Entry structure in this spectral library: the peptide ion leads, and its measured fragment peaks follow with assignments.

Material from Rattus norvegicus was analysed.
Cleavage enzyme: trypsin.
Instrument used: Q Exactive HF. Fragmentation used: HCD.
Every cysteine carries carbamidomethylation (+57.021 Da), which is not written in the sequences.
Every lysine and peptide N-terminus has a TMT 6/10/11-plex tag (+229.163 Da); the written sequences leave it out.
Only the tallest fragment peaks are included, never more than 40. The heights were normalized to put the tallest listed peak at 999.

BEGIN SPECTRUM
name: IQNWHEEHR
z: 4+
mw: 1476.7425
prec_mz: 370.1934
Mass,Rel. Int.,Annotation
101.072,191,immonium Q
102.055,150,immonium E
110.072,999,immonium H
156.593,98,y2++
158.093,65,y1-NH3+
158.134,338,
159.092,716,immonium W
170.060,89,
175.119,665,y1+
212.108,136,y3-H2O++
216.743,443,
216.770,332,
223.087,64,
230.171,644,intact tag
247.197,491,
249.098,77,int(HE-H2O)
267.110,128,int(HE)
273.135,82,
276.631,68,y4-H2O++
285.010,99,
304.303,104,
312.178,513,y2+
315.259,325,a1+
324.145,116,int(WH)
336.158,62,
343.255,602,b1+
346.192,73,
354.163,438,y5++
355.068,170,
360.279,456,
378.144,65,int(HEE-H2O)
396.153,73,int(HEE)
423.731,77,
441.219,262,y3+
471.314,298,b2+
552.252,72,y4-H2O+
568.328,97,b3-NH3+
570.263,548,y4+
585.358,64,b3+
707.326,282,y5+
END SPECTRUM
Estimated probability: 0.99

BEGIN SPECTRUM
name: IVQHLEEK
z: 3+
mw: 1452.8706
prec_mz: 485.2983
Mass,Rel. Int.,Annotation
101.071,58,immonium Q
110.072,999,immonium H
120.081,80,
136.075,70,
158.093,108,
175.119,539,
217.134,92,
217.161,163,
230.171,330,intact tag
248.181,83,
283.183,55,
343.253,63,b1+
354.225,226,b4++
376.277,316,y1+
400.278,95,
427.251,61,
442.323,142,b2+
457.297,113,
491.248,95,
505.321,262,y2+
512.340,55,
539.339,65,
540.329,85,
542.385,62,a3+
570.383,642,b3+
576.340,65,
604.334,131,
613.388,88,
616.353,68,y3-H2O+
623.368,62,
634.363,443,y3+
639.338,63,
653.377,58,
671.420,50,
684.430,159,
707.441,101,b4+
747.448,177,y4+
797.498,67,
814.484,103,
816.512,103,
END SPECTRUM
Estimated probability: 0.99